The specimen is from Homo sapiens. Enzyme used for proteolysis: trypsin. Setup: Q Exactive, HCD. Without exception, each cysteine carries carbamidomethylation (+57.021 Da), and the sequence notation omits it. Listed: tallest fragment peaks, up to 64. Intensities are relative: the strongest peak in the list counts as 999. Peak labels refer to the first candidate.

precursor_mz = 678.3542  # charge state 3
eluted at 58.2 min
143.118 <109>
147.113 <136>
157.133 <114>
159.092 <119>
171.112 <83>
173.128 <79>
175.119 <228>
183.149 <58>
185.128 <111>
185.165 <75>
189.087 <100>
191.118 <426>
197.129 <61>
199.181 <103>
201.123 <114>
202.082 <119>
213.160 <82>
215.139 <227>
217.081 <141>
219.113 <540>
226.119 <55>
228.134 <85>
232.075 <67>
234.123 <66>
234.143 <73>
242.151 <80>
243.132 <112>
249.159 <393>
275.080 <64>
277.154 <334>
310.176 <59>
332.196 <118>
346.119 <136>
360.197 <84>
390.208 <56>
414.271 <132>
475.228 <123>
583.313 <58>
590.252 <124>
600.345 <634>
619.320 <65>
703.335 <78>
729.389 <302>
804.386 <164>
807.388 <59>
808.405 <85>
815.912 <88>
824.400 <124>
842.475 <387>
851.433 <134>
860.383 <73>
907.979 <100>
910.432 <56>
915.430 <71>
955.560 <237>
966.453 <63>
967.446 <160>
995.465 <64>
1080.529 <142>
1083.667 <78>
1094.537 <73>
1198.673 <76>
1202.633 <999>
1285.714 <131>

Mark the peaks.
175.119 y1 | 191.118 a2 | 219.113 b2 | 332.196 b3 | 346.119 internal-ACN | 390.208 y3 | 583.313 y5-NH3 | 600.345 y5 | 729.389 y6 | 815.912 y14^2+ | 842.475 y7 | 851.433 y15^2+ | 907.979 y16^2+ | 955.560 y8 | 1083.667 y9 | 1198.673 y10 | 1285.714 y11

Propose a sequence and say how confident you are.
FALACNASDKIIEPIQSR
Probability correct: 0.99
Close rivals: -